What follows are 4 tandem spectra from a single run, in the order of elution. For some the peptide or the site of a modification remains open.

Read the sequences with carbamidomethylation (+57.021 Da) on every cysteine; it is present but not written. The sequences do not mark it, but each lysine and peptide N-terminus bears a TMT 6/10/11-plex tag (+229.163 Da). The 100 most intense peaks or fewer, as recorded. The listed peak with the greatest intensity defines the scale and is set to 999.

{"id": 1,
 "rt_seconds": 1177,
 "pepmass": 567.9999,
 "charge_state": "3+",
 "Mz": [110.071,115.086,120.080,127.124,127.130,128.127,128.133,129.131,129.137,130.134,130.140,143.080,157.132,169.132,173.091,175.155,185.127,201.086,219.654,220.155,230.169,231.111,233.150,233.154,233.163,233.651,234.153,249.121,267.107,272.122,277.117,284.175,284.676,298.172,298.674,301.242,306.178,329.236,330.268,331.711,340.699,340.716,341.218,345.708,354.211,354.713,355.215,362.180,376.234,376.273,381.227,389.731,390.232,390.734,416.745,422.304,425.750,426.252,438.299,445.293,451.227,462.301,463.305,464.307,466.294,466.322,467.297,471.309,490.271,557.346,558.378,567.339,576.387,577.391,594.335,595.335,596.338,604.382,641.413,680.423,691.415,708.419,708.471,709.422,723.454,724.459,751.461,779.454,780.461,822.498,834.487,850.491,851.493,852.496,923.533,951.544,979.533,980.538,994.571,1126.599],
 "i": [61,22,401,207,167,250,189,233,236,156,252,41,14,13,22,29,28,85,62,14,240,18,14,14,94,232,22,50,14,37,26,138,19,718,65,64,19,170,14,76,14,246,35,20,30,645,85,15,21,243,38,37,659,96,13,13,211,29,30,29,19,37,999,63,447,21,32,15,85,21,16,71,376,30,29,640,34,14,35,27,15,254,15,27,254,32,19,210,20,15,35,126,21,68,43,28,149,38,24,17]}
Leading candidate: VHELAAEFISK
Est. probability: 0.99
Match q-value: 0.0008
Neutral mass: 1700.978 Da
Fragment assignments: y1 = 376.27 | y2 = 463.31 | y3 = 576.39 | y4 = 723.45 | y5 = 852.50 | y6 = 923.53 | y7 = 994.57 | b1 = 329.24 | b2 = 466.29 | b2++ = 233.65 | b3 = 595.34 | b3++ = 298.17 | b4 = 708.42 | b4++ = 354.71 | b5 = 779.45 | b5++ = 390.23 | b6 = 850.49 | b6++ = 425.75 | b7 = 979.53 | b7++ = 490.27 | b8 = 1126.60 | y2-H2O = 445.29 | y3-H2O = 558.38 | y5-H2O = 834.49 | b4-H2O++ = 345.71 | b5-H2O++ = 381.23 | b6-H2O++ = 416.75 | a1 = 301.24 | a2 = 438.30 | a4 = 680.42 | a5 = 751.46 | a6 = 822.50 | a7 = 951.54 | p++ = 851.49 | internal AA-CO = 115.09 | internal AA = 143.08 | internal LA-CO = 157.13 | internal AE-CO = 173.09 | internal LA = 185.13 | internal AE = 201.09 | internal EF-CO = 249.12 | internal HE = 267.11 | internal AAE = 272.12 | internal EF = 277.12 | internal HELA = 451.23 | H immonium = 110.07 | F immonium = 120.08 | intact tag = 230.17 | reporter = 127.12 | reporter = 127.13 | reporter = 128.13 | reporter = 128.13 | reporter = 129.13 | reporter = 129.14 | reporter = 130.13 | reporter = 130.14 | b2++ isotope = 234.15 | b3++ isotope = 298.67 | b4++ isotope = 355.22 | b5++ isotope = 390.73 | b6++ isotope = 426.25 | y2 isotope = 464.31 | b2 isotope = 467.30 | y3 isotope = 577.39 | b3 isotope = 596.34 | b4 isotope = 709.42 | y4 isotope = 724.46 | b5 isotope = 780.46 | b7 isotope = 980.54

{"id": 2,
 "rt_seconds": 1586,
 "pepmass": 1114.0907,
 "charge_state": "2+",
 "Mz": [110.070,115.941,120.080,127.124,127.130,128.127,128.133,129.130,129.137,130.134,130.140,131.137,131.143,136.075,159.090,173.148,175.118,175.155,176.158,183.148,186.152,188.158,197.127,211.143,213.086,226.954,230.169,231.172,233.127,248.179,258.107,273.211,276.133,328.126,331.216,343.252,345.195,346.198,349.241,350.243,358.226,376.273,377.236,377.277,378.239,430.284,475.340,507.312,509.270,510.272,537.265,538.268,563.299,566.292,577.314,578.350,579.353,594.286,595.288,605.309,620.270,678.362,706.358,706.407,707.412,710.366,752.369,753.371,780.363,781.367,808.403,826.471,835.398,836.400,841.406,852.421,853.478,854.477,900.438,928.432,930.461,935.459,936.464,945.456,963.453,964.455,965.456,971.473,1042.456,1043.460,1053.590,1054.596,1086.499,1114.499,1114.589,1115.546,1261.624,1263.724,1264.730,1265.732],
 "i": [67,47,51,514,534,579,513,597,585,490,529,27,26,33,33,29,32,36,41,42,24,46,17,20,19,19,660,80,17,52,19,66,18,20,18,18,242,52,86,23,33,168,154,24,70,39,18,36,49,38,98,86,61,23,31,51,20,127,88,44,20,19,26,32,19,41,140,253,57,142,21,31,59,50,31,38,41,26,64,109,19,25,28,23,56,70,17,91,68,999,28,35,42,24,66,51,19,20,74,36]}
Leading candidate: DPYTEQPISLFQAMK selected as M+1
Est. probability: 0.99
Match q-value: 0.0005
Neutral mass: 2226.167 Da (M+1 peak)
Fragment assignments: y1 = 376.27 | y2 = 507.31 | y3 = 578.35 | y4 = 706.41 | y5 = 853.48 | y7 = 1053.59 | y9 = 1263.72 | b1 = 345.20 | b3 = 605.31 | b4 = 706.36 | b5 = 835.40 | b6 = 963.45 | a3 = 577.31 | a4 = 678.36 | a6 = 935.46 | F immonium = 120.08 | Y immonium = 136.08 | intact tag = 230.17 | reporter = 127.12 | reporter = 127.13 | reporter = 128.13 | reporter = 128.13 | reporter = 129.13 | reporter = 129.14 | reporter = 130.13 | reporter = 130.14 | reporter = 131.14 | reporter = 131.14 | intact tag isotope = 231.17 | b1 isotope = 346.20 | y1 isotope = 377.28 | y3 isotope = 579.35 | y4 isotope = 707.41 | b5 isotope = 836.40 | y5 isotope = 854.48 | a6 isotope = 936.46 | b6 isotope = 964.46 | b6 2nd isotope = 965.46 | y7 isotope = 1054.60 | y9 isotope = 1264.73 | y9 2nd isotope = 1265.73

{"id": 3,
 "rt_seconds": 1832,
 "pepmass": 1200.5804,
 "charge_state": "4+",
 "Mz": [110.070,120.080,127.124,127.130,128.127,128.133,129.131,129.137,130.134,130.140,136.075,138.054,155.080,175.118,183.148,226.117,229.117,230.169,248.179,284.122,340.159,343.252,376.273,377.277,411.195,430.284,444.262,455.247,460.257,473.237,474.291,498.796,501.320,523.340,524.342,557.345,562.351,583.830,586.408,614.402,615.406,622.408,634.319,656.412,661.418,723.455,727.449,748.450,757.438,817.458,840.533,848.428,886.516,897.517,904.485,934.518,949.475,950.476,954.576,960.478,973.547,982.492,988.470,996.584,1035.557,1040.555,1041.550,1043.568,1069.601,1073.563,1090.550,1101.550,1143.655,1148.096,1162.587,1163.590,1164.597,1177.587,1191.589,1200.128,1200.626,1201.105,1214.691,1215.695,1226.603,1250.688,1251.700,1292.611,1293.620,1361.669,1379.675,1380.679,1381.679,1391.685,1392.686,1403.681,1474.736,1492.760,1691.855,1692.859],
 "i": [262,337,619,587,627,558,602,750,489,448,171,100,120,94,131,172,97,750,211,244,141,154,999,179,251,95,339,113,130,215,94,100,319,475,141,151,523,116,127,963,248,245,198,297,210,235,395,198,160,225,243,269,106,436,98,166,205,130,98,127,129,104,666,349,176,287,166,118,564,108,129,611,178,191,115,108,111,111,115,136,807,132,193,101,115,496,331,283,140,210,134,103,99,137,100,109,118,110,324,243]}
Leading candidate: GTLLPGEVFAM(+15.99)CGNCDALGNWSPQNAVPLTESETGESVWK selected as M+3
Est. probability: 0.40
Not ruled out: GTLLPGEVFAMCGNCDALGNWSP(+15.99)QNAVPLTESETGESVWK selected as M+3 (0.20); GTLLPGEVFAMCGNCDALGNW(+15.99)SPQNAVPLTESETGESVWK selected as M+3 (0.15); GTLLPGEVFAM(+15.99)CGNCDALGNWSPQN(+0.98)AVPLTESETGESVWK selected as M+2 (0.05)
Neutral mass: 4798.292 Da (M+3 peak)
Fragment assignments for the first candidate: y1 = 376.27 | y2 = 562.35 | y3 = 661.42 | y4 = 748.45 | y6 = 934.52 | y7 = 1035.56 | y8 = 1164.60 | y13 = 1691.86 | y23++ = 1379.68 | b3 = 501.32 | b4 = 614.40 | b7 = 897.52 | b8 = 996.58 | b9 = 1143.66 | b10 = 1214.69 | a4 = 586.41 | internal PGE = 284.12 | internal PQN = 340.16 | internal PQNA = 411.20 | F immonium = 120.08 | intact tag = 230.17 | reporter = 127.12 | reporter = 127.13 | reporter = 128.13 | reporter = 128.13 | reporter = 129.13 | reporter = 129.14 | reporter = 130.13 | reporter = 130.14 | y1 isotope = 377.28 | b4 isotope = 615.41 | b10 isotope = 1215.70 | y13 isotope = 1692.86

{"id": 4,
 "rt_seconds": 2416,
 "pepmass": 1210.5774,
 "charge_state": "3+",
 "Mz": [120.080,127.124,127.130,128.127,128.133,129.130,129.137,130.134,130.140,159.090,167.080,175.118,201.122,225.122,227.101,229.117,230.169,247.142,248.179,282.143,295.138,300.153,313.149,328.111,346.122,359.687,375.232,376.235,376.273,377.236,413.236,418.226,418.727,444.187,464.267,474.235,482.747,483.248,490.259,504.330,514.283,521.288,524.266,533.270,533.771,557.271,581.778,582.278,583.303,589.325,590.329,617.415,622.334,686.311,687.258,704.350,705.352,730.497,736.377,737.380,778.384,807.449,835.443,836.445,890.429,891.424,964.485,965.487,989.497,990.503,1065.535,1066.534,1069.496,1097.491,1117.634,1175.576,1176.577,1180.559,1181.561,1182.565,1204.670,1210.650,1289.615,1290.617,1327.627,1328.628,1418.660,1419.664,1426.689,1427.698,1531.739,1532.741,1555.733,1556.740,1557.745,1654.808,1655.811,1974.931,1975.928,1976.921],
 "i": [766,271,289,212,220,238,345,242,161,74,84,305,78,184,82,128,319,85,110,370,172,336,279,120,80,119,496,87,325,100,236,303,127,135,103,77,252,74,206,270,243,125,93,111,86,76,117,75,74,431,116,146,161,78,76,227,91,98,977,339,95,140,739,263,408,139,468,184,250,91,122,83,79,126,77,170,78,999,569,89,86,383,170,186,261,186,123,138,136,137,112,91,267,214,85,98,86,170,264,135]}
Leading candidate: FSGTNVETDFVEVPSQMLENWVWDVDSLR selected as M+1
Est. probability: 0.99
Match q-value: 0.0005
Neutral mass: 3628.710 Da (M+1 peak)
Fragment assignments: y1 = 175.12 | y3 = 375.23 | y4 = 490.26 | y5 = 589.33 | y6 = 704.35 | y7 = 890.43 | y8 = 989.50 | y9 = 1175.58 | y10 = 1289.62 | y11 = 1418.66 | y12 = 1531.74 | y16 = 1974.93 | b1 = 377.24 | b2 = 464.27 | b3 = 521.29 | b4 = 622.33 | b5 = 736.38 | b6 = 835.44 | b7 = 964.49 | b8 = 1065.54 | b9 = 1180.56 | b10 = 1327.63 | b11 = 1426.69 | b12 = 1555.73 | b13 = 1654.81 | a6 = 807.45 | internal SL = 201.12 | internal VE = 229.12 | internal FV = 247.14 | internal PSQ-H2O = 295.14 | internal PSQ = 313.15 | internal ETD-H2O = 328.11 | internal ETD = 346.12 | internal PSQM = 444.19 | internal PSQML = 557.27 | internal PSQMLE = 686.31 | F immonium = 120.08 | W immonium = 159.09 | intact tag = 230.17 | reporter = 127.12 | reporter = 127.13 | reporter = 128.13 | reporter = 128.13 | reporter = 129.13 | reporter = 129.14 | reporter = 130.13 | reporter = 130.14 | y3 isotope = 376.24 | y5 isotope = 590.33 | y6 isotope = 705.35 | b5 isotope = 737.38 | b6 isotope = 836.45 | b7 isotope = 965.49 | y8 isotope = 990.50 | b8 isotope = 1066.53 | y9 isotope = 1176.58 | b9 isotope = 1181.56 | b9 2nd isotope = 1182.57 | y10 isotope = 1290.62 | b10 isotope = 1328.63 | y11 isotope = 1419.66 | b11 isotope = 1427.70 | y12 isotope = 1532.74 | b12 isotope = 1556.74 | b12 2nd isotope = 1557.75 | b13 isotope = 1655.81 | y16 isotope = 1975.93 | y16 2nd isotope = 1976.92

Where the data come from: Peptides were produced with trypsin as the protease. MS/MS fragmentation: HCD.